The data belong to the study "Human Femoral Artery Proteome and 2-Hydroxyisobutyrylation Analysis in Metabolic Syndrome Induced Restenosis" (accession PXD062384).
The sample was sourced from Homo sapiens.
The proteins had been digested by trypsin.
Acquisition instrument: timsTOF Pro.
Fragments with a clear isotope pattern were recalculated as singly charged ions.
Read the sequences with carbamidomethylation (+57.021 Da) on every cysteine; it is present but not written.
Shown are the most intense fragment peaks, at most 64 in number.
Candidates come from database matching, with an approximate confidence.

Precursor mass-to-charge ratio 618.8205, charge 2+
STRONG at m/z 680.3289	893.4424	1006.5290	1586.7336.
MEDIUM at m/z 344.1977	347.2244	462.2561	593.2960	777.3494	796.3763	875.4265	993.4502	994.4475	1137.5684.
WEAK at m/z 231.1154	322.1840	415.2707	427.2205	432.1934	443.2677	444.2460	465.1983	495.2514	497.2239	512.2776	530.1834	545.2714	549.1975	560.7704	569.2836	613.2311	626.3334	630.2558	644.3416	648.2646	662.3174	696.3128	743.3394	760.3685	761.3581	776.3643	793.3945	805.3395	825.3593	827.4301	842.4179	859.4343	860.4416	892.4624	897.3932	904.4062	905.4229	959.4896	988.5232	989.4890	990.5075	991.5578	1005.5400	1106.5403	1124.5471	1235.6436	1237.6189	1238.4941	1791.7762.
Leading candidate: VMLVNSMN[+0.9840]TVK
How sure: secure
Mods: deamidation on N8; Theoretical neutral mass: 1235.6254 Da; Cleavages seen: 8 of 10; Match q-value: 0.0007; Protein match: Vinculin (VCL, P18206); Organism: Homo sapiens; Order not fixed by the main ion series: T9-K11
Peaks accounted for: b2 at 231.1154, b3 at 344.1977, y3 at 347.2244, a4 at 415.2707, int(VNSM) at 432.1934, b4 at 443.2677, y4-H2O at 444.2460, y4 at 462.2561, y9-NH3^2 at 495.2514, y10-NH3^2 at 560.7704, y10^2 at 569.2836, y5 at 593.2960, b6-H2O at 626.3334, b6 at 644.3416, y6-H2O at 662.3174, y6 at 680.3289, y7-H2O at 776.3643, y7-NH3 at 777.3494, y8-H2O at 875.4265, y8 at 893.4424, y9-H2O at 988.5232, y9-NH3 at 989.4890, y9 at 1006.5290, y10 at 1137.5684